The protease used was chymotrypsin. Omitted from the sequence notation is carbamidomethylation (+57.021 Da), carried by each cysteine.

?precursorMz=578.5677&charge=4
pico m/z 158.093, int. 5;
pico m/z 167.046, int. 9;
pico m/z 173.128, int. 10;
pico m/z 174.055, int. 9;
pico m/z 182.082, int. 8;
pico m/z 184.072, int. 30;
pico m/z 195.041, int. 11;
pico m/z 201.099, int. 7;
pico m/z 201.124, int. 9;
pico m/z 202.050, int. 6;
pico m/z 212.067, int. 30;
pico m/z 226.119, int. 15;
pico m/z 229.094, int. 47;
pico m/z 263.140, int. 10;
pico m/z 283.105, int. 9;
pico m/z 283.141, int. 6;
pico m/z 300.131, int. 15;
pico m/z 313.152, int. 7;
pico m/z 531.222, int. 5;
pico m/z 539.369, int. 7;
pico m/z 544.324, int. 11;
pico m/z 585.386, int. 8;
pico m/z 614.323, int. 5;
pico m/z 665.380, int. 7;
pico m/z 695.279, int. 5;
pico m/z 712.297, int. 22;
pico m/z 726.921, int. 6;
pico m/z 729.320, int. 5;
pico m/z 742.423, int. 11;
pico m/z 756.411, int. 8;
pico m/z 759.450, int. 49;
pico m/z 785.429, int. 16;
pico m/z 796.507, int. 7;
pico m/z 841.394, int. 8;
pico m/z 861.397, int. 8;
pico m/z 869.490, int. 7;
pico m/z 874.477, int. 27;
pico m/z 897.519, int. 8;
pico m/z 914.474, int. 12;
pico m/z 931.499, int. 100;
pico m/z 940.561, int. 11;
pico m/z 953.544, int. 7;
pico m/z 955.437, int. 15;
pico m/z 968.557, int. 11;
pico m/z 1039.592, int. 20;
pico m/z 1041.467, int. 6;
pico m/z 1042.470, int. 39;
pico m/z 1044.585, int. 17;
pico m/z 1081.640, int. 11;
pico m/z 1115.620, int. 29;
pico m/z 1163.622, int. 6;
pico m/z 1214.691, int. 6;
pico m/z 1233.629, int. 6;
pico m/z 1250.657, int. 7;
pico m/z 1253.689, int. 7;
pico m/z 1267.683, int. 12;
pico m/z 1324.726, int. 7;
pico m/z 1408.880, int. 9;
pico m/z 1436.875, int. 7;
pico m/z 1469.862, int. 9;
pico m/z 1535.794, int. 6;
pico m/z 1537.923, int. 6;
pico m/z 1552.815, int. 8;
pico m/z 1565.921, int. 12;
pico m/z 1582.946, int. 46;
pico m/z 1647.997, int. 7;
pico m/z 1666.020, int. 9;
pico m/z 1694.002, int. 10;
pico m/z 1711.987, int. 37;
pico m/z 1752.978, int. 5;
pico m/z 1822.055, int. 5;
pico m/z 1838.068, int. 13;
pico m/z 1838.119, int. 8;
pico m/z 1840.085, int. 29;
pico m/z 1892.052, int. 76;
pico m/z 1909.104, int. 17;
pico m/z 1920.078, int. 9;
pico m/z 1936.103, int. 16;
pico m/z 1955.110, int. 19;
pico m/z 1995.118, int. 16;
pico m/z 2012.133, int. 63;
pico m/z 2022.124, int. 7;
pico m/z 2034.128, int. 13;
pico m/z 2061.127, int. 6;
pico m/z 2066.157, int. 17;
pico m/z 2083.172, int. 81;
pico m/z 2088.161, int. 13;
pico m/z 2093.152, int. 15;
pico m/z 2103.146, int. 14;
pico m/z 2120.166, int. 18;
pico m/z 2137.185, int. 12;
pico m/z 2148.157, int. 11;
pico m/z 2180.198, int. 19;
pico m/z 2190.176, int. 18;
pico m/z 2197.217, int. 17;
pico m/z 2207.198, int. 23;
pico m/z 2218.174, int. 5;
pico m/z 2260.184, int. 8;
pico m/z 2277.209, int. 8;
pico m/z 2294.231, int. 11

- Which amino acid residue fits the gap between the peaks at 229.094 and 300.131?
  The observed gap, 71.037, agrees with the residue mass of alanine (A), 71.037.

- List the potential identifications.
  NNAGDKEIRVVAIGDKSRAGLQ
Est. probability: 99%

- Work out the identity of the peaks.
  a2 = 201.099 | b2-NH3 = 212.067 | b2 = 229.094 | b3-NH3 = 283.105 | b3 = 300.131 | y5 = 544.324 | y6-NH3 = 614.323 | b7-NH3 = 712.297 | y14-NH3++ = 726.921 | b7 = 729.320 | y7-NH3 = 742.423 | y7 = 759.450 | y8 = 874.477 | y9-NH3 = 914.474 | y9 = 931.499 | y10 = 1044.585 | y11 = 1115.620 | y12 = 1214.691 | b12-NH3 = 1250.657 | b12 = 1267.683 | y14 = 1469.862 | b15-NH3 = 1535.794 | b15 = 1552.815 | y15-NH3 = 1565.921 | y15 = 1582.946 | y16 = 1711.987 | y17 = 1840.085 | y18 = 1955.110 | y19-NH3 = 1995.118 | y19 = 2012.133 | y20-NH3 = 2066.157 | y20 = 2083.172 | b21-NH3 = 2148.157 | y21-NH3 = 2180.198 | y21 = 2197.217

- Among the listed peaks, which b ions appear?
  b2, b3, b7, b12 and b15.

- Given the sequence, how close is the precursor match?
  Theory gives m/z 578.5674; the error is then +0.6 ppm.